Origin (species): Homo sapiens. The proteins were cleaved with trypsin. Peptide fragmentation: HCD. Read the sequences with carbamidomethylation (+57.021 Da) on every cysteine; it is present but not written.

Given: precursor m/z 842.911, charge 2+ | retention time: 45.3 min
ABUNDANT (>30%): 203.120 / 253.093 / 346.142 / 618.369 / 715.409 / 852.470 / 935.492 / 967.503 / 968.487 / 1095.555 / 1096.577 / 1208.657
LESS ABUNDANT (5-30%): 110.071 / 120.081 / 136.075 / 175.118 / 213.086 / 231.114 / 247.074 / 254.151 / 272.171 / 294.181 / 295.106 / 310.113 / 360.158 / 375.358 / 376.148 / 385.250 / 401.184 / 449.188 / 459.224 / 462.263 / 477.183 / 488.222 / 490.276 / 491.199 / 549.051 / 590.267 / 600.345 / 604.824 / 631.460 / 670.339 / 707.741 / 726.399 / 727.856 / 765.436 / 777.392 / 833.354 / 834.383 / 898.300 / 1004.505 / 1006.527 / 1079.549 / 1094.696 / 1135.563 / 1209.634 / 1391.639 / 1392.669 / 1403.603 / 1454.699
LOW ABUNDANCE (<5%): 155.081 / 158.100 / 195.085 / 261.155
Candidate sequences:
#1 MVDMLQDSFPARFK: 0.99
Mods: none | Matched intensity: 57% | Taxon: Homo sapiens | Precursor neutral mass: 1683.807 Da | Order not shown by the fragments: P10-R12, F13-K14
Annotated peaks: [(120.081, "imm F"), (203.120, "a2"), (231.114, "b2"), (247.074, "int DM"), (294.181, "y2"), (346.142, "b3"), (360.158, "int DML"), (449.188, "a4"), (459.224, "int VDML"), (477.183, "b4"), (590.267, "b5"), (604.824, "y10 2+"), (618.369, "y5"), (670.339, "y11 2+"), (727.856, "y12 2+"), (765.436, "y6"), (777.392, "y13 2+"), (833.354, "b7"), (852.470, "y7"), (967.503, "y8"), (1095.555, "y9"), (1391.639, "b12"), (1454.699, "y12")]